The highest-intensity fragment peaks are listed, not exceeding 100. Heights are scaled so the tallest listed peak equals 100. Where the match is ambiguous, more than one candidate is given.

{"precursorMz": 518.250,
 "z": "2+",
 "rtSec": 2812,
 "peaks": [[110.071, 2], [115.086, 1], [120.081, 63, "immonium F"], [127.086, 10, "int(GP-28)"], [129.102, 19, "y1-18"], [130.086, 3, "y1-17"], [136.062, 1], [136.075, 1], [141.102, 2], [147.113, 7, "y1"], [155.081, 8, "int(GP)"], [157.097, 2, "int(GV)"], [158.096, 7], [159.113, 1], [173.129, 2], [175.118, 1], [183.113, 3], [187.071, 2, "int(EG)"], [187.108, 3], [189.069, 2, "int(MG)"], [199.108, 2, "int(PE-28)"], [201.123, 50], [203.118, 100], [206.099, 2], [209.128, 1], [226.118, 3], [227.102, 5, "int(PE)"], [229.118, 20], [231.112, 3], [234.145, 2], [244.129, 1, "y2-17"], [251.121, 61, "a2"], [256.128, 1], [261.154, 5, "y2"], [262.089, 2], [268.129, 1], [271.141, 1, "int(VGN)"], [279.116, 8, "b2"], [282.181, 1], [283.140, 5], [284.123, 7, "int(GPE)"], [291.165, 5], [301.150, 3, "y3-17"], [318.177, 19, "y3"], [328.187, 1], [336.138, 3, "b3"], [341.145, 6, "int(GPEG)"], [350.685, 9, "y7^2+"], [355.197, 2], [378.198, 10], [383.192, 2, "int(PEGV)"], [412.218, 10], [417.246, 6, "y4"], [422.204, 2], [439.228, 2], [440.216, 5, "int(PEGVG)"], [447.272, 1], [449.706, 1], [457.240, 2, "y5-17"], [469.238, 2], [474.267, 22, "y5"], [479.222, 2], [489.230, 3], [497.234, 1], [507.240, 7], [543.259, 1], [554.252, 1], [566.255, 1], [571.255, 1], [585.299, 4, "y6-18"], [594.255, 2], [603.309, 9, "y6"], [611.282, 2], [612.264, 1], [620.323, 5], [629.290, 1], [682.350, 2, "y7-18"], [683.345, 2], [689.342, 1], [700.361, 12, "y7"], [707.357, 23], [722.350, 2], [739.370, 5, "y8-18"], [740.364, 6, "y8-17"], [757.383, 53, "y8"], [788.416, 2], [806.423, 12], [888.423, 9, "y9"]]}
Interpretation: FMGPEGVGNK [confident]
Modified residues: none
Formula: C45H70N12O14S
Monoisotopic mass: 1034.4855 Da
Explained intensity: 54%
Bonds covered: 9 of 9
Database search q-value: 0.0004
Source protein: Leucine/isoleucine/valine transporter subunit, periplasmic-binding component of ABC superfamily (livK1, Q1LKG9)
Species: Cupriavidus metallidurans
Neutral mass: 1034.485 Da
Order taken from the database: none

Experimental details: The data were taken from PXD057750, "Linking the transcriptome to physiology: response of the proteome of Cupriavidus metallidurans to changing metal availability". The sample was taken from Cupriavidus metallidurans CH34. Recorded for this sample: medium: Tris-buffered mineral salt medium with sodium gluconate. Digestion: trypsin. The fragmentation method was HCD, and the measurements were made on Orbitrap Exploris 480.